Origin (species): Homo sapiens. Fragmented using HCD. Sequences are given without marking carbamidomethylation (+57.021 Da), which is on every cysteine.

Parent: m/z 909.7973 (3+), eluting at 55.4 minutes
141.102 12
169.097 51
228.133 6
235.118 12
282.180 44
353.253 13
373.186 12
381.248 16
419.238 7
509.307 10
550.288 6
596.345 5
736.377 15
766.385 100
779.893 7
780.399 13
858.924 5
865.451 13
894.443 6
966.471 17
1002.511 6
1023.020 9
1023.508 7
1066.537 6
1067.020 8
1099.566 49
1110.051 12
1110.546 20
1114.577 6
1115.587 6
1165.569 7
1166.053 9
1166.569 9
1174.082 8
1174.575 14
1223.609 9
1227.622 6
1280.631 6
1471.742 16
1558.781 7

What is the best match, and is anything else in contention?
1. PAIVQSSLGSASASPFQPHVPYSPFR - very high

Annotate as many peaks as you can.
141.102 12 a2
169.097 51 b2
228.133 6 internal-VQ
235.118 12 internal-PH
282.180 44 b3
353.253 13 a4
373.186 12 internal-PFQ
381.248 16 b4
419.238 7 y3
509.307 10 b5
550.288 6 y9++
596.345 5 b6
736.377 15 y12++
766.385 100 y6
779.893 7 y13++
780.399 13 ?
858.924 5 y15++
865.451 13 y7
894.443 6 y16++
966.471 17 y18++
1002.511 6 y8
1023.020 9 y19++
1023.508 7 ?
1066.537 6 y20++
1067.020 8 ?
1099.566 49 y9
1110.051 12 y21++
1110.546 20 y21++ isotope
1114.577 6 ?
1115.587 6 ?
1165.569 7 y22-NH3++
1166.053 9 ?
1166.569 9 ?
1174.082 8 y22++
1174.575 14 y22++ isotope
1223.609 9 y23++
1227.622 6 y10
1280.631 6 ?
1471.742 16 y12
1558.781 7 y13

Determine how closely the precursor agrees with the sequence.
Theory gives m/z 909.8012; the error is then -4.2 ppm.

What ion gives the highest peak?
The peak at m/z 766.385 is the ion y6, which here means the last 6 residues (PYSPFR), charge 1+.